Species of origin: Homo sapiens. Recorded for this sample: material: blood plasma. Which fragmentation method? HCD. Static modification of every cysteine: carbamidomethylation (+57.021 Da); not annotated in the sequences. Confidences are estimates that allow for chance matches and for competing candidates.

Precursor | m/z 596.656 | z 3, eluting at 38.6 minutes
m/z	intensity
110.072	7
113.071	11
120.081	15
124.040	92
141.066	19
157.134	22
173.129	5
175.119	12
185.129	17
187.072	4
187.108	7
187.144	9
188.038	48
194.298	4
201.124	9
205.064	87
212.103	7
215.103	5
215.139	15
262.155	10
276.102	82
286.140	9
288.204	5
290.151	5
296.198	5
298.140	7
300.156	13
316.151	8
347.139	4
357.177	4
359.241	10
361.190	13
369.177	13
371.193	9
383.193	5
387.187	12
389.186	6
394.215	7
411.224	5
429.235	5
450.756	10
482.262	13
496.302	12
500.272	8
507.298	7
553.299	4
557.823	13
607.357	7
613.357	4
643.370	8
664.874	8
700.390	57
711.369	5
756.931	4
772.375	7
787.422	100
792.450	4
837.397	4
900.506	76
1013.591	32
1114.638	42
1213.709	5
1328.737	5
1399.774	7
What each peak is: 175.119 y1 | 288.204 y2 | 359.241 y3 | 496.302 y4 | 643.370 y5 | 700.390 y6 | 787.422 y7 | 394.215 y7++ | 900.506 y8 | 450.756 y8++ | 1013.591 y9 | 507.298 y9++ | 1114.638 y10 | 557.823 y10++ | 1213.709 y11 | 607.357 y11++ | 1328.737 y12 | 664.874 y12++ | 1399.774 y13 | 756.931 y14++ | 792.450 y15++ | 205.064 b2 | 276.102 b3 | 389.186 b4 | 141.066 b2-CH4SO | 212.103 b3-CH4SO | 711.369 b8-CH4SO | 361.190 a4 | 157.134 internal-AI-CO | 173.129 internal-VT-CO | 185.129 internal-AI | 187.072 internal-AD | 187.108 internal-DV-CO | 187.144 internal-TL-CO | 201.124 internal-VT | 215.103 internal-DV | 215.139 internal-TL | 286.140 internal-ADV | 298.140 internal-DVT-H2O | 300.156 internal-IAD | 316.151 internal-DVT | 371.193 internal-AIAD | 387.187 internal-ADVT | 429.235 internal-DVTL | 110.072 imm(H) | 120.081 imm(F)
Plausible peptides:
1. GM[Oxidation]AIADVTLLSGFHALR (99%)
PTMs: oxidation on M2 | Chemical formula: C79H130N22O23S | Cleavages seen: 15 of 16 | Residues the ladder does not order: G1-M2